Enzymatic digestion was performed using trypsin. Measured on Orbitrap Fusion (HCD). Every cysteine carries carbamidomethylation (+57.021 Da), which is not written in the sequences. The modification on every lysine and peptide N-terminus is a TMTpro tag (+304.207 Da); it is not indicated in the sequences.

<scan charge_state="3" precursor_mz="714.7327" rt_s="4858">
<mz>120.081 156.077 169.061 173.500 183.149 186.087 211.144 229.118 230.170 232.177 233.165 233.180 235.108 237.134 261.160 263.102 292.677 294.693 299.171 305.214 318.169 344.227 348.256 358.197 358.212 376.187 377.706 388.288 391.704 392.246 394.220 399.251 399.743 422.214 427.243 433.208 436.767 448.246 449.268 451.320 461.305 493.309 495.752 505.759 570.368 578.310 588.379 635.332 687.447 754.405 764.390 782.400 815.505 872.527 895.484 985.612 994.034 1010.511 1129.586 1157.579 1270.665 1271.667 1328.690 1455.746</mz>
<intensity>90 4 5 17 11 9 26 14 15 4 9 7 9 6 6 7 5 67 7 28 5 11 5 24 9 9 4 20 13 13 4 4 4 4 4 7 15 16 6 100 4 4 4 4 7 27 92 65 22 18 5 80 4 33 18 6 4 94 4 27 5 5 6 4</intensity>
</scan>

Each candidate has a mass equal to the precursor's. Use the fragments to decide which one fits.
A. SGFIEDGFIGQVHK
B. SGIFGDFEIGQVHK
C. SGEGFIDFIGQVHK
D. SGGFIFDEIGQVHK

It's C: SGEGFIDFIGQVHK.

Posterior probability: 0.99
Annotated peaks: y1 (451.320) | y2 (588.379) | y2(2+) (294.693) | y3 (687.447) | y3(2+) (344.227) | y4 (815.505) | y5 (872.527) | y5(2+) (436.767) | y6 (985.612) | y6(2+) (493.309) | b1 (392.246) | b2 (449.268) | b3 (578.310) | b4 (635.332) | b5 (782.400) | b6 (895.484) | b7 (1010.511) | b8 (1157.579) | b9 (1270.665) | b11 (1455.746) | y2-H2O (570.368) | y4-NH3(2+) (399.743) | b5-H2O (764.390) | a5 (754.405) | a8 (1129.586) | internal GQ (186.087) | internal ID (229.118) | internal FI-CO (233.165) | internal DF-CO (235.108) | internal VH (237.134) | internal FI (261.160) | internal DF (263.102) | internal IGQ (299.171) | internal FID (376.187) | internal GQVH (422.214) | internal GFID (433.208) | imm. F (120.081) | tag ion (305.214) | b9+i (1271.667)